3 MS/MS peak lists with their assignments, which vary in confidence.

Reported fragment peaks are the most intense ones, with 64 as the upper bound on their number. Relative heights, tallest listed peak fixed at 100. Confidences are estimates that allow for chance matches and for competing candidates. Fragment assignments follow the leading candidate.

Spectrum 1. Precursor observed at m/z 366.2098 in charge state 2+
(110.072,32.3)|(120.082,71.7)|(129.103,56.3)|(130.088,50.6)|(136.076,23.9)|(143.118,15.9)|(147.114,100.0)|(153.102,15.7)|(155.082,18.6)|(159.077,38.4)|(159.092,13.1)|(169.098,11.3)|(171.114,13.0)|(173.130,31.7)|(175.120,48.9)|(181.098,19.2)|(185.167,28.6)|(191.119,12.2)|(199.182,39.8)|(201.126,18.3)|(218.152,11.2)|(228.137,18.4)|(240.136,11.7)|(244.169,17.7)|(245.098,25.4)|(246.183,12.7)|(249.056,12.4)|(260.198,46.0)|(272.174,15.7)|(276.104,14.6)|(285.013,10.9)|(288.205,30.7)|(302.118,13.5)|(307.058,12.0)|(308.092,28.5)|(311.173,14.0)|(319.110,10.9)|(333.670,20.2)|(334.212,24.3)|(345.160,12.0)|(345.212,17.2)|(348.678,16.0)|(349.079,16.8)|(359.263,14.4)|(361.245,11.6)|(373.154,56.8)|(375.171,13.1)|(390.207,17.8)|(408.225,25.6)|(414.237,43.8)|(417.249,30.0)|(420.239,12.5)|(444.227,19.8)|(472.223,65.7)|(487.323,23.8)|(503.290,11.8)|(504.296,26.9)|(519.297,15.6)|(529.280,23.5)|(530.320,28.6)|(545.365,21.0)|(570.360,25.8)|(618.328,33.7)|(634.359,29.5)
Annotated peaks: 147.11 [y1 +K], 260.20 [y2 +I], 359.26 [y3 +V], 487.32 [y5 +GA], 244.17 [y5++], 634.36 [y6 +M(+15.99)], 245.10 [b2 +PM(+15.99)], 302.12 [b3 +G], 373.15 [b4 +A], 472.22 [b5 +V], 129.10 [y1-H2O], 130.09 [y1-NH3], 570.36 [y6-CH4SO], 181.10 [b2-CH4SO], 408.23 [b5-CH4SO], 345.16 [a4], 444.23 [a5], 334.21 [parent-CH4SO++], 276.10 [int(M(+15.99)GA)], 375.17 [int(M(+15.99)GAV)]
Best hit: PM(+15.99)GAVIK
Match confidence: 98%
Monoisotopic mass: 730.4047 Da; Intensity explained: 40%; Taxon: Homo sapiens

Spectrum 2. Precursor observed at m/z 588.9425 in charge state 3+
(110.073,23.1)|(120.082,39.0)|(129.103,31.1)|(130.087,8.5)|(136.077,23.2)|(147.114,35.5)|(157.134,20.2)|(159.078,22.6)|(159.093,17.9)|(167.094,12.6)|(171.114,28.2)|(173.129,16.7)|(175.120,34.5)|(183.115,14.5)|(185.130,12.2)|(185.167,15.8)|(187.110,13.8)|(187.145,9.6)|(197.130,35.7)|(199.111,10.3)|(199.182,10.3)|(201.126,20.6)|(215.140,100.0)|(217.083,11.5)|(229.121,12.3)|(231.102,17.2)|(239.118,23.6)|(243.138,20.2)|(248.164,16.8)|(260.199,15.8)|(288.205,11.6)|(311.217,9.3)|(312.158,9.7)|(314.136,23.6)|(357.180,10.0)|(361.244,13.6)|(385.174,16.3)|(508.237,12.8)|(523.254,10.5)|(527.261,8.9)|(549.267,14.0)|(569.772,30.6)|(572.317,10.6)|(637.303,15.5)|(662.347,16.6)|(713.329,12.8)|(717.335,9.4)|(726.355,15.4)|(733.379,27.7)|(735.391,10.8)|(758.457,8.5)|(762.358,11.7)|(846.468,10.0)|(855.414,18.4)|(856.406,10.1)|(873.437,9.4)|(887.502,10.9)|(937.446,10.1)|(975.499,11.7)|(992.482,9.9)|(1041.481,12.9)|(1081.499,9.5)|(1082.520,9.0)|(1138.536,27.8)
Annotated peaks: 147.11 [y1 +K], 167.09 [y3++ +AD], 527.26 [y4 +H(+57.02)], 726.36 [y6 +AQ], 1041.48 [y8 +WE], 1138.54 [y9 +P], 569.77 [y9++], 713.33 [y12++ +TDA], 508.24 [y13+++ +P], 243.14 [b2 +EI], 129.10 [y1-H2O], 130.09 [y1-NH3], 637.30 [y5-H2O], 215.14 [a2], 314.14 [int(PTD)], 385.17 [int(PTDA)], 110.07 [imm H], 159.09 [imm W]
Best hit: EIPTDAPWEAQH(+57.02)ADK
Match confidence: 50%
Lower-ranked matches: EIPTDAPWEAQHAD(+57.02)K [40%]
Same sequence; the site is what is uncertain.
Taxon: Homo sapiens

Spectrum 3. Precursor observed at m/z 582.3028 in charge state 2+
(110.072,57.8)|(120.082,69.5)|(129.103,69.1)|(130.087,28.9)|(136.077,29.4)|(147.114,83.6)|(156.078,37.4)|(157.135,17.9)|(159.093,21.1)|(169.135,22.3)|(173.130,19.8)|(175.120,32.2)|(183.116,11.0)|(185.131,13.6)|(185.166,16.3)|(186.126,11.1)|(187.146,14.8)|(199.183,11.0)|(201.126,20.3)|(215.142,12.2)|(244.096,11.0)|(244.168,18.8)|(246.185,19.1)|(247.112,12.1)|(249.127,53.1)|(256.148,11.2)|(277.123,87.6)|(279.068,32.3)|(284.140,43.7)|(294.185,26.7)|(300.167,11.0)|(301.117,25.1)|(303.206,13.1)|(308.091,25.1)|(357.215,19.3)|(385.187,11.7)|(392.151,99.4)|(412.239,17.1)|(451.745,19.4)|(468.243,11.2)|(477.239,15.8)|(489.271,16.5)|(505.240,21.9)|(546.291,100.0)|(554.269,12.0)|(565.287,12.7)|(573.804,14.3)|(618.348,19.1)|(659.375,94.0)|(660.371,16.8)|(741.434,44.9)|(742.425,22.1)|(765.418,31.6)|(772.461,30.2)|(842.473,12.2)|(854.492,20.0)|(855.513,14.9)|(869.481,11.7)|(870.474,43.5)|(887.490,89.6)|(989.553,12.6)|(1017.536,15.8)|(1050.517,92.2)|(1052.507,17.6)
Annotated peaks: 147.11 [y1 +K], 246.19 [y2 +V], 489.27 [y4 +DQ], 546.29 [y5 +G], 659.38 [y6 +L], 772.46 [y7 +L], 887.49 [y8 +D], 1050.52 [y9 +M(+31.99)], 277.12 [b2 +IM(+31.99)], 392.15 [b3 +D], 505.24 [b4 +L], 129.10 [y1-H2O], 130.09 [y1-NH3], 357.22 [y3-NH3], 869.48 [y8-H2O], 249.13 [a2], 477.24 [a4], 244.10 [int(DQ)], 279.07 [int(M(+31.99)D)], 301.12 [int(GDQ)]
Best hit: IM(+31.99)DLLGDQVK
Match confidence: 90%
Monoisotopic mass: 1162.5904 Da; Intensity explained: 51%; Taxon: Homo sapiens

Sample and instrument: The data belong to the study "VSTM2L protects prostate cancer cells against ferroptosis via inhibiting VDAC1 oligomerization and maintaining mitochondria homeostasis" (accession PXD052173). The material is from Homo sapiens. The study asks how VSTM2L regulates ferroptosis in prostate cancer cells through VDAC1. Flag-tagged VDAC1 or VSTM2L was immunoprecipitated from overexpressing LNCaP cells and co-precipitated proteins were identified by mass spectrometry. The proteins underwent trypsin digestion. The instrument was Q Exactive HF, and the fragmentation method was HCD.